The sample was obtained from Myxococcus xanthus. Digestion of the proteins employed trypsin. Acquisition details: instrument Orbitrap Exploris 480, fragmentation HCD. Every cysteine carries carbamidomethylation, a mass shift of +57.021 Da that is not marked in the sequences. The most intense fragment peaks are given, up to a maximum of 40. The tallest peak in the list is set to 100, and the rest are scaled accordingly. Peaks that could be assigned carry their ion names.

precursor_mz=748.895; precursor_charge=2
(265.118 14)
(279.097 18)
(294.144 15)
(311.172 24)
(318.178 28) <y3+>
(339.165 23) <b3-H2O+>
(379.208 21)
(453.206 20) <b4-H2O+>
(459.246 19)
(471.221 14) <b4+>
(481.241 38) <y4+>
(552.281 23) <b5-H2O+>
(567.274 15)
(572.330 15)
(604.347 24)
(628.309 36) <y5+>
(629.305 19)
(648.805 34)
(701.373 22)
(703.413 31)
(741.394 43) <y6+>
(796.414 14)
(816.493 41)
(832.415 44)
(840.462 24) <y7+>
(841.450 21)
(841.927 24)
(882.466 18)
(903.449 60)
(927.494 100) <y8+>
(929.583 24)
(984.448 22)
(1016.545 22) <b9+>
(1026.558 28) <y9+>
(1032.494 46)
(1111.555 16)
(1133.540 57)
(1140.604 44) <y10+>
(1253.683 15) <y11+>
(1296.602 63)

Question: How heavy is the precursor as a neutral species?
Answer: Evaluating 2 × (m/z − 1.00728) gives 1495.775 Da.

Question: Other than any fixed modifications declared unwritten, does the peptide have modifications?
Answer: No, none.

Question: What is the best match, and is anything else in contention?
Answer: ENINVSVLFYNGK
Reliability: 90%

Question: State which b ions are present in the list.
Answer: b4 and b9.

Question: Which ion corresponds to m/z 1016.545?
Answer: Assignment for m/z 1016.545: b9+, i.e. the first 9 residues (ENINVSVLF), charge 1+.

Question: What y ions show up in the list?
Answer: y3, y4, y5, y6, y7, y8, y9, y10 and y11.

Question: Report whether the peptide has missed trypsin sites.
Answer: Missed sites: 0.